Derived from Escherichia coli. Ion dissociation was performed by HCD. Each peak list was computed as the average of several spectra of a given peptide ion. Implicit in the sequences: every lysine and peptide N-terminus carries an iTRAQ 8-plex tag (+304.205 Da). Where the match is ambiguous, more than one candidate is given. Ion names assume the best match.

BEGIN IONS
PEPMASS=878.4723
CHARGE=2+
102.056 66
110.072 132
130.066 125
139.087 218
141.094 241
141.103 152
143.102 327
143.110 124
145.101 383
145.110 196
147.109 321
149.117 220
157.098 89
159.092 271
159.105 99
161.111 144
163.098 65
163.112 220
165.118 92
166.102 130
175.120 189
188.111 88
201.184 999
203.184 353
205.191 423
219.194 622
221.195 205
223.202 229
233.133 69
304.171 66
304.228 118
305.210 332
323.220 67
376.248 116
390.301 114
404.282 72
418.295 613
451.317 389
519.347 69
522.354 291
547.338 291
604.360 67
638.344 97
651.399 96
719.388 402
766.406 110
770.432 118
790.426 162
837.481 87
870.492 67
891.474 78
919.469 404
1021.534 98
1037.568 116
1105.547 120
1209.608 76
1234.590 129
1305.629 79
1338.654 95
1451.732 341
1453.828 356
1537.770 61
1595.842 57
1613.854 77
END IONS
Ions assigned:
m/z 451.317: y1 +K
m/z 522.354: y2 +A
m/z 651.399: y3 +E
m/z 837.481: y4 +W
m/z 1037.568: y6 +AE
m/z 1209.608: y8 +GD
m/z 1338.654: y9 +E
m/z 418.295: b1 +L
m/z 547.338: b2 +E
m/z 604.360: b3 +G
m/z 719.388: b4 +D
m/z 790.426: b5 +A
m/z 919.469: b6 +E
m/z 1105.547: b7 +W
m/z 1234.590: b8 +E
m/z 1305.629: b9 +A
m/z 390.301: a1
m/z 519.347: a2
m/z 891.474: a6
m/z 102.056: E immonium
m/z 159.092: W immonium
m/z 305.210: tag ion
Plausible peptides:
#1 LEGDAEWEAK [0.99]
Mods: only the fixed ones | Calculated mass: 1754.9300 Da | Cleavages seen: 9 of 9